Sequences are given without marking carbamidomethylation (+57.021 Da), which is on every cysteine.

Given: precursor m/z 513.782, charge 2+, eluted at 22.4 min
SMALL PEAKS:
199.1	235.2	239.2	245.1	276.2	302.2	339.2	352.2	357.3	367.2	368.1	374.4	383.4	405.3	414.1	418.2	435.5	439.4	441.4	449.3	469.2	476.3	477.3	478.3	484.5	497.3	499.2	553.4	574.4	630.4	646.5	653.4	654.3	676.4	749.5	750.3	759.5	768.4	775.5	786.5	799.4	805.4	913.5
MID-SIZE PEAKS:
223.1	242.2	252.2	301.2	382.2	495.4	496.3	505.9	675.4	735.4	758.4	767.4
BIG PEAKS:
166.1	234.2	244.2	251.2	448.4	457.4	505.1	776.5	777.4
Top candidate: IHTTAENLK, 0.99
PTMs: none
Elemental formula: C44H75N13O15
Calculated mass: 1025.5506 Da
Share of listed intensity explained: 60%
Precursor neutral mass: 1025.549 Da
Assignments: 223.1 (a2), 242.2 (y2-H2O), 251.2 (b2), 352.2 (b3), 357.3 (y3-NH3), 374.4 (y3), 448.4 (y8-H2O^2), 457.4 (y8^2), 496.3 (a5), 505.1 (precursor-H2O^2), 574.4 (y5), 653.4 (b6), 675.4 (y6), 676.4 (y6+i), 749.5 (b7-H2O), 758.4 (y7-H2O), 767.4 (b7), 768.4 (b7+i), 776.5 (y7), 777.4 (y7+i), 913.5 (y8)

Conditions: Experimental condition: organism: enrichment culture (Acetobacterium wieringae and Comamonas sp.); material: cells; medium: H2/bicarbonate minimal medium; treatment: isoprene; time: 10 days. Digested with trypsin. Tandem mass spectra were obtained on Orbitrap Fusion Lumos by means of HCD fragmentation. Expect fragment mass errors of up to 0.5 m/z.